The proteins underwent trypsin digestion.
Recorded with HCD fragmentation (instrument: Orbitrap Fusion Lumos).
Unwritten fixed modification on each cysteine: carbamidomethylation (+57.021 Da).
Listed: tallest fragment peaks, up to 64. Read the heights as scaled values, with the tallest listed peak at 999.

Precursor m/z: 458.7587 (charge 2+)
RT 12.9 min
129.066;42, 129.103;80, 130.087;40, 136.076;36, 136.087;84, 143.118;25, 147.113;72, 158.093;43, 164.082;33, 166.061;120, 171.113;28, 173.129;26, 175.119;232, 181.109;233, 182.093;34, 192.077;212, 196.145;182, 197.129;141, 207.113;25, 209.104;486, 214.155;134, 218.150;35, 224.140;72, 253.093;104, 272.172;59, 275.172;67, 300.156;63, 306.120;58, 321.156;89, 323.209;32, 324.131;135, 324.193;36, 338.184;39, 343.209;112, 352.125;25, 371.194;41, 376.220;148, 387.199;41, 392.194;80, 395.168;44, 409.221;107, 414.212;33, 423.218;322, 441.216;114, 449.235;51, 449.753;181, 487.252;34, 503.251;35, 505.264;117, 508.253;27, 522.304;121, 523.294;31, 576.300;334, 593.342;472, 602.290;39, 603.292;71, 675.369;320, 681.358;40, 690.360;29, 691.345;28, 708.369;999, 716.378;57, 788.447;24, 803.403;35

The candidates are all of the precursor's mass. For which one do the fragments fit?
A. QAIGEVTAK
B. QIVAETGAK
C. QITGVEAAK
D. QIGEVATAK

Which one? B, QIVAETGAK. The b and y ions that match come to 3 for A, 8 for B, 5 for C and 5 for D.

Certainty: 99%
Assignments: 147.113 y1 +K, 218.150 y2 +A, 275.172 y3 +G, 376.220 y4 +T, 505.264 y5 +E, 576.300 y6 +A, 675.369 y7 +V, 788.447 y8 +I, 129.103 y1-H2O, 130.087 y1-NH3, 487.252 y5-H2O, 224.140 b2-H2O, 323.209 b3-H2O, 324.193 b3-NH3, 523.294 b5-H2O, 681.358 b7-H2O, 214.155 a2, 449.753 prec-H2O++, 300.156 internal VAE